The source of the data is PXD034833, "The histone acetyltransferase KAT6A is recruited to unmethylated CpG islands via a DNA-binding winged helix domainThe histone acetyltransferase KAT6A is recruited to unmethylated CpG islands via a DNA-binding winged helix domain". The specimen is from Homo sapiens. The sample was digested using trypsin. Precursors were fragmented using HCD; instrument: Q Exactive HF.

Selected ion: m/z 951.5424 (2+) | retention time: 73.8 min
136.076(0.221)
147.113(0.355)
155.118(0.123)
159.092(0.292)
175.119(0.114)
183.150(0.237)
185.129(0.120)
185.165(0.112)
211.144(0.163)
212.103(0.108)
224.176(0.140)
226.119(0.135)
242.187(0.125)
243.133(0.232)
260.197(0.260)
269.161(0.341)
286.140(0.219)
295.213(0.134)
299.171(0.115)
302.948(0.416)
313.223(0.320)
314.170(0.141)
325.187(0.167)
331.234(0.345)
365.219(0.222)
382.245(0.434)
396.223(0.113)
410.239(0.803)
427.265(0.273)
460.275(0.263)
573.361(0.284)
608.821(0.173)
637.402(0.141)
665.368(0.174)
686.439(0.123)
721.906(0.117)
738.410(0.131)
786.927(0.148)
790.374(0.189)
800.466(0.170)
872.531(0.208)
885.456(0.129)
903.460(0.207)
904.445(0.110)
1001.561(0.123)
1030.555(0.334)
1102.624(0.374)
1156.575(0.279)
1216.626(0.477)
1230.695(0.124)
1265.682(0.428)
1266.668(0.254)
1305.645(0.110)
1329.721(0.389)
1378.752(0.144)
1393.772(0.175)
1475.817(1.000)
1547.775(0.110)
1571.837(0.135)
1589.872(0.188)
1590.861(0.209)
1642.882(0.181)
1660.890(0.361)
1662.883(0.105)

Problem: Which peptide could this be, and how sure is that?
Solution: KLANPLYTEWILEAIK
Certainty: firm, 99%

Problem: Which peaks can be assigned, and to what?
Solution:
- imm. Y, 136.076
- y1, 147.113
- imm. W, 159.092
- int(PL-CO), 183.150
- int(LA), 185.129
- int(PL), 211.144
- int(NP), 212.103
- b2-H2O, 224.176
- b2, 242.187
- int(LE), 243.133
- y2, 260.197
- b3-H2O, 295.213
- int(LAN), 299.171
- b3, 313.223
- int(LEA), 314.170
- int(NPL), 325.187
- y3, 331.234
- int(LANP), 396.223
- b4-NH3, 410.239
- b4, 427.265
- y4, 460.275
- y5, 573.361
- b10++, 608.821
- b6, 637.402
- b11++, 665.368
- y6, 686.439
- b12++, 721.906
- y12++, 738.410
- y13-NH3++, 786.927
- int(PLYTEW), 790.374
- b7, 800.466
- y7, 872.531
- y8, 1001.561
- b9, 1030.555
- y9, 1102.624
- b10, 1216.626
- y10, 1265.682
- b11, 1329.721
- y11, 1378.752
- y12, 1475.817
- b13, 1571.837
- y13, 1589.872
- b14, 1642.882
- y14, 1660.890